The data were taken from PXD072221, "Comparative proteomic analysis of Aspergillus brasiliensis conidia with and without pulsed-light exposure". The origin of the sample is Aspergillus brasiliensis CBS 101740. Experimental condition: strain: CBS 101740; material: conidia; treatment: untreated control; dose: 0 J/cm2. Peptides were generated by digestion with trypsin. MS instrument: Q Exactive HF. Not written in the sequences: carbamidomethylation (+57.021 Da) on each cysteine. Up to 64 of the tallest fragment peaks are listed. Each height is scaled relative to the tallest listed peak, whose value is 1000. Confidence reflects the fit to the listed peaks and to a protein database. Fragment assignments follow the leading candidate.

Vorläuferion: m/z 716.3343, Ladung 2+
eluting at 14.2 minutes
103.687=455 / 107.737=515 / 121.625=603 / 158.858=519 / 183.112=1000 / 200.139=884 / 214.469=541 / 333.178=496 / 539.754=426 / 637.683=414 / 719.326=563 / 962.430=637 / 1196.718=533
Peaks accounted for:
ion	m/z
a2	200.139
y9	962.430
y7	719.326
y3	333.178
Top candidate: QVNQGWGNQSGEK
Posterior probability: 90%
Mods: none
Theoretical neutral mass: 1430.6539 Da
Error: +0.1 ppm
Matched intensity: 34%
Bond coverage: 3 of 12
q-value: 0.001
Source protein: Hyaluronan/mRNA-binding protein domain-containing protein (ASPBRDRAFT_51804, A0A1L9UWQ5)
Protein positions: 122-134
Organism: Aspergillus brasiliensis
Neutral mass: 1430.654 Da
Order not fixed by the main ion series: Q1-Q4, G5-W6, G7-S10, G11-K13